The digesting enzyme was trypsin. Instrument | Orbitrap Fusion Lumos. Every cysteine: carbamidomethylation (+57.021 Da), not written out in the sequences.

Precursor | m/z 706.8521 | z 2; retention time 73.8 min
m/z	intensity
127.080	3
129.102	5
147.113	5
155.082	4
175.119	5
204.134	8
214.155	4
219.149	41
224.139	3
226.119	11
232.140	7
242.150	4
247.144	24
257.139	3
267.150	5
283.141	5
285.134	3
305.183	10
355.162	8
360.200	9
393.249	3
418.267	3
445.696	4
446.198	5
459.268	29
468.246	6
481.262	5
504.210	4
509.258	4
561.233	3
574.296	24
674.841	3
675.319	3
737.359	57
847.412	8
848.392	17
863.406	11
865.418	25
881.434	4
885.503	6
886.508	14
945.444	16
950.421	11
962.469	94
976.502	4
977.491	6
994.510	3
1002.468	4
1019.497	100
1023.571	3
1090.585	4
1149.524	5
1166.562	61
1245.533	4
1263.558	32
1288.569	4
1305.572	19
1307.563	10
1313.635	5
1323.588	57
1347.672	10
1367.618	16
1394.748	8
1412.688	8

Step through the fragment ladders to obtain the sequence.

Precursor (2+) at m/z 706.8521: neutral mass 1411.690 Da.

Beginning at water plus a proton (19.018), read the y ions from the C-terminus:
y1 175.119: +156.101 = R
y2 232.140: +57.021 = G
y3 360.200: +128.060 = Q
y4 459.268: +99.068 = V
y5 574.296: +115.028 = D
y6 737.359: +163.063 = Y
y7 865.418: +128.059 = Q
y8 962.469: +97.051 = P
y9 1019.497: +57.028 = G
y10 1166.562: +147.065 = F
y11 1313.635: +147.073 = F
The whole peptide (MH+) lies 99.06 above the last y ion, matching V

Record: peptide VFFGPQYDVQGR, matched; mass 1411.688 Da, calculated.

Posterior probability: 99%
Fragment ions: 155.082: internal GP; 175.119: y1; 219.149: a2; 226.119: internal PQ; 232.140: y2; 247.144: b2; 283.141: internal GPQ; 360.200: y3; 459.268: y4; 504.210: internal PQYD; 574.296: y5; 737.359: y6; 847.412: y7-H2O; 848.392: y7-NH3; 865.418: y7; 945.444: y8-NH3; 962.469: y8; 1002.468: y9-NH3; 1019.497: y9; 1149.524: y10-NH3; 1166.562: y10; 1313.635: y11